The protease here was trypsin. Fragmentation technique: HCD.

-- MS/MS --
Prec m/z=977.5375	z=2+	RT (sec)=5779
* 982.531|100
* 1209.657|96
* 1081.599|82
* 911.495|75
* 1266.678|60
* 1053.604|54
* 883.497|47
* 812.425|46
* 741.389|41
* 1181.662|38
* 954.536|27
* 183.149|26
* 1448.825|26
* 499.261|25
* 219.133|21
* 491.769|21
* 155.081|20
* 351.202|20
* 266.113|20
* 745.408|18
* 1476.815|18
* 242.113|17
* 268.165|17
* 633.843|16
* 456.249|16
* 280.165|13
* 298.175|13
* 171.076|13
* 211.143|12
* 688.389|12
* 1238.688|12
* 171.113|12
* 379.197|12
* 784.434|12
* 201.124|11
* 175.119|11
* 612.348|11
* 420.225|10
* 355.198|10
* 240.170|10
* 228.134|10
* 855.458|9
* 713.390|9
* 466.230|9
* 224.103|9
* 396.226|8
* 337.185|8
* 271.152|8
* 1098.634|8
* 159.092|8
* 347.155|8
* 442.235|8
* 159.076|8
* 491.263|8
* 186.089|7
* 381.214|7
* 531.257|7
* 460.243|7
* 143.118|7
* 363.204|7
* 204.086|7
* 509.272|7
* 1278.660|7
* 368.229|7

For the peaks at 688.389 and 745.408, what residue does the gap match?
The interval measures 57.019 and matches glycine (G), residue mass 57.021.

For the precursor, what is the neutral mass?
Taking the proton mass 1.00728 off the m/z and then multiplying by 2 gives 1953.060 Da.

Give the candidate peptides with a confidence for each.
GGRVEIEAVAVQGPLSTASL
Certainty: 99%

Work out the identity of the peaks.
int(AV-CO)	143.118
int(GP)	155.081
int(AS)	159.076
int(AV)	171.113
int(PL-CO)	183.149
int(QG)	186.089
y2-H2O+	201.124
int(PL)	211.143
y2+	219.133
int(VQ)	228.134
int(GPL)	268.165
b3+	271.152
int(PLS-H2O)	280.165
int(PLS)	298.175
int(STAS)	347.155
int(GPLS)	355.198
int(QGPL)	396.226
y5-H2O+	460.243
b10++	491.769
b5+	499.261
b6+	612.348
b13++	633.843
y7+	688.389
a7+	713.390
b7+	741.389
y8+	745.408
a8+	784.434
b8+	812.425
y9-H2O+	855.458
a9+	883.497
b9+	911.495
a10+	954.536
b10+	982.531
a11+	1053.604
b11+	1081.599
a12+	1181.662
b12+	1209.657
a13+	1238.688
b13+	1266.678
a15+	1448.825
b15+	1476.815

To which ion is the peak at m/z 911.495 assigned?
m/z 911.495 is identified as b9+, representing the first 9 residues (GGRVEIEAV), charge 1+.

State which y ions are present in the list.
y2, y7 and y8.

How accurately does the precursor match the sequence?
The theoretical m/z is 977.5338, which gives an error of +3.8 ppm.